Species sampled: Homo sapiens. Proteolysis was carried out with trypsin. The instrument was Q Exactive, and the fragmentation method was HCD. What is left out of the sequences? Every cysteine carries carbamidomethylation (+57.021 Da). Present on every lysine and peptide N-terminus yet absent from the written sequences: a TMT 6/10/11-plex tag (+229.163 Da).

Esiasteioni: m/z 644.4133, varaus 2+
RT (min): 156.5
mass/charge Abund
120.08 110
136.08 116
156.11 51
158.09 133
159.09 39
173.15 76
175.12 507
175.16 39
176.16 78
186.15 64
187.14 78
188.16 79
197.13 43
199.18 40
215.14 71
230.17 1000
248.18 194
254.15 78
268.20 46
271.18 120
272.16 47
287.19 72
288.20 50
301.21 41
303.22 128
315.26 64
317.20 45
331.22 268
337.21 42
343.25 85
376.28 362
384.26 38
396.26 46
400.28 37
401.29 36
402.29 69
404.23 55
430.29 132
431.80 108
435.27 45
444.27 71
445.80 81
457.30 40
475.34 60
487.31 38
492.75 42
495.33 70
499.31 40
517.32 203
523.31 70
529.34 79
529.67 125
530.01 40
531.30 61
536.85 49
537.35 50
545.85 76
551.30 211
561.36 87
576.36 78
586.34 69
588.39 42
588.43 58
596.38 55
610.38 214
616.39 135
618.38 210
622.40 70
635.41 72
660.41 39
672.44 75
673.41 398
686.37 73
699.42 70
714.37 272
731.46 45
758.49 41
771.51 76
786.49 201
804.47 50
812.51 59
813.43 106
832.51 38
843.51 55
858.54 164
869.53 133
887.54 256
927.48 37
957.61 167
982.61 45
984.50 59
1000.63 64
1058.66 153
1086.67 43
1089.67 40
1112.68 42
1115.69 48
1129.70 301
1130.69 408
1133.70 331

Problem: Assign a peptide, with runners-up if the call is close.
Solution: TVSVGLTLLR
Probability: 99%

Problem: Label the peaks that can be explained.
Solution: 158.09 -> y1-NH3 | 175.12 -> y1 | 230.17 -> whole tag | 254.15 -> internal-GLT-H2O | 271.18 -> y2-NH3 | 272.16 -> internal-GLT | 288.20 -> y2 | 303.22 -> a1 | 331.22 -> b1 | 384.26 -> y3-NH3 | 401.29 -> y3 | 402.29 -> a2 | 430.29 -> b2 | 499.31 -> b3-H2O | 517.32 -> b3 | 588.39 -> a4 | 616.39 -> b4 | 635.41 -> precursor-H2O 2+ | 672.44 -> y6 | 673.41 -> b5 | 758.49 -> a6 | 771.51 -> y7 | 786.49 -> b6 | 858.54 -> y8 | 869.53 -> b7-H2O | 887.54 -> b7 | 957.61 -> y9 | 982.61 -> b8-H2O | 1000.63 -> b8

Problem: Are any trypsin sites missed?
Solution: No missed sites.